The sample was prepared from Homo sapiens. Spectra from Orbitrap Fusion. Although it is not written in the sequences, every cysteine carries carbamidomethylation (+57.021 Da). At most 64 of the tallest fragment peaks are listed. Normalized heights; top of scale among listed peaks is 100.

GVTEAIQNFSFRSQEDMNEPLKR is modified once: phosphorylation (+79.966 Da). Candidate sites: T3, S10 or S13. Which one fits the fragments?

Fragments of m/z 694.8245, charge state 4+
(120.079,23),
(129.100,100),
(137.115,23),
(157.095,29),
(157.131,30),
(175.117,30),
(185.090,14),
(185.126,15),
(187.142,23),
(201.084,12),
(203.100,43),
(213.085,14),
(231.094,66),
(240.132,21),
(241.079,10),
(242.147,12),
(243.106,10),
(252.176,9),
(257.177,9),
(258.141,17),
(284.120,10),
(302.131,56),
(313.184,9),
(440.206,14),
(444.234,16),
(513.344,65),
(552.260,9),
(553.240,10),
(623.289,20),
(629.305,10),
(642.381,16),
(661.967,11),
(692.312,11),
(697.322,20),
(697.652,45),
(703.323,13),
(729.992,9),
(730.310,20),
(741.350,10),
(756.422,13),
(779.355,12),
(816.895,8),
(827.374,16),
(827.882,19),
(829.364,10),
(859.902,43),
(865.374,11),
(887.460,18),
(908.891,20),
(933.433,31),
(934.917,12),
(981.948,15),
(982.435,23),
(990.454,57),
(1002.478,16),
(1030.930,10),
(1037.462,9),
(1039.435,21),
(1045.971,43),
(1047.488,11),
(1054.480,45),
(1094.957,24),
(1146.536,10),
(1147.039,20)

y(13)(2+) at 865.374 and b(10) at 1047.488 can be matched with the modification on S13, but not with it on S10. Judged by y(14)(2+) at 908.891, y(15)(2+) at 982.435 and y(16)(2+) at 1039.435, the fit is to S13 and not to T3. The modification is located at S13, i.e. GVTEAIQNFSFRS(ph)QEDMNEPLKR.

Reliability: probable
Close rivals: GVTEAIQNFS(ph)FRSQEDMNEPLKR (unlikely)
Peak annotations (best match):
m/z 175.117: y(1)
m/z 513.344: y(4)
m/z 257.177: y(4)(2+)
m/z 642.381: y(5)
m/z 756.422: y(6)
m/z 887.460: y(7)
m/z 444.234: y(7)(2+)
m/z 1002.478: y(8)
m/z 865.374: y(13)(2+)
m/z 908.891: y(14)(2+)
m/z 982.435: y(15)(2+)
m/z 1039.435: y(16)(2+)
m/z 157.095: b(2)
m/z 258.141: b(3)
m/z 1047.488: b(10)
m/z 313.184: y(5)-17(2+)
m/z 859.902: y(14)-98(2+)
m/z 933.433: y(15)-98(2+)
m/z 990.454: y(16)-98(2+)
m/z 1030.930: y(16)-17(2+)
m/z 1054.480: y(17)-98(2+)
m/z 1094.957: y(17)-17(2+)
m/z 1146.536: y(19)-98(2+)
m/z 240.132: b(3)-18
m/z 440.206: b(5)-18
m/z 129.100: a(2)
m/z 157.131: int. AI-28
m/z 185.126: int. AI
m/z 201.084: int. EA
m/z 203.100: int. TE-28
m/z 213.085: int. TE-18
m/z 231.094: int. TE
m/z 242.147: int. IQ
m/z 243.106: int. QN
m/z 284.120: int. TEA-18
m/z 302.131: int. TEA
m/z 120.079: imm. F
m/z 1147.039: y(19)-98(2+) isotope